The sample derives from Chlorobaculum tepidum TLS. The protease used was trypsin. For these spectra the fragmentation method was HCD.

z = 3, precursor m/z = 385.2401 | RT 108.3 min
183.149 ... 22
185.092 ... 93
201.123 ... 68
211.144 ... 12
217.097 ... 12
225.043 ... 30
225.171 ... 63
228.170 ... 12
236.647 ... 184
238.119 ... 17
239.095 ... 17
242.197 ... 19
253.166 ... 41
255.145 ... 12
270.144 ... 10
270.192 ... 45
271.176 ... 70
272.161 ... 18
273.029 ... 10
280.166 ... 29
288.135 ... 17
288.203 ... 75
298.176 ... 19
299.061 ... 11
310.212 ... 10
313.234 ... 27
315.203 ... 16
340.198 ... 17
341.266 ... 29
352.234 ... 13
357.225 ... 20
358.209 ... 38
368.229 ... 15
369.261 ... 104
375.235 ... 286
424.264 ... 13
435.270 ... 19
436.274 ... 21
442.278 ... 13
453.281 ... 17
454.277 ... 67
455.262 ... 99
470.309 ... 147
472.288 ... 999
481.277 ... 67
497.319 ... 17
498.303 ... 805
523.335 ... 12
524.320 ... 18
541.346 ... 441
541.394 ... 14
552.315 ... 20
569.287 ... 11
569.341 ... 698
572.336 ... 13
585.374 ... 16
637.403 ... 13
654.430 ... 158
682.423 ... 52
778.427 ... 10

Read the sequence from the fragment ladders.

Neutral mass 1152.698 Da (precursor m/z 385.2401, 3+).

y-ion ladder, read starting at the C-terminus, from H2O plus a proton (19.018):
y2 288.203: +269.185 = a gap that fits L/I + R (order open)
y3 375.235: +87.032 = S
y4 472.288: +97.053 = P
y5 585.374: +113.086 = L/I
Beyond the last y ion, up to the whole peptide (MH+): 568.33 = an open gap

b series, reading in from the N-terminus, initial value a proton (1.007):
b2 270.192: +269.185 = a gap that fits L/I + R (order open)
b3 369.261: +99.069 = V
b4 498.303: +129.042 = E
b5 569.341: +71.038 = A
b6 682.423: +113.082 = L/I

Partial sequence: [269.185 Da]VEALPS[269.185 Da]. Each L may be isoleucine.

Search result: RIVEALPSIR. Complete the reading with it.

269.185 Da is RI, whose residues add up to 269.185.
269.185 Da is IR, whose residues add up to 269.185.
The whole peptide comes to 1152.698 Da, against 1152.698 measured.

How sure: confident
Peak identities:
288.203 → y(2) +IR
375.235 → y(3) +S
472.288 → y(4) +P
236.647 → y(4)^2
585.374 → y(5) +L
270.192 → b(2) +RI
369.261 → b(3) +V
498.303 → b(4) +E
569.341 → b(5) +A
682.423 → b(6) +L
271.176 → y(2)-NH3
357.225 → y(3)-H2O
358.209 → y(3)-NH3
454.277 → y(4)-H2O
455.262 → y(4)-NH3
253.166 → b(2)-NH3
352.234 → b(3)-NH3
481.277 → b(4)-NH3
552.315 → b(5)-NH3
242.197 → a(2)
341.266 → a(3)
470.309 → a(4)
541.346 → a(5)
654.430 → a(6)
183.149 → int(LP-CO)
185.092 → int(PS)
201.123 → int(SI)
211.144 → int(LP)
280.166 → int(LPS-H2O)
298.176 → int(LPS)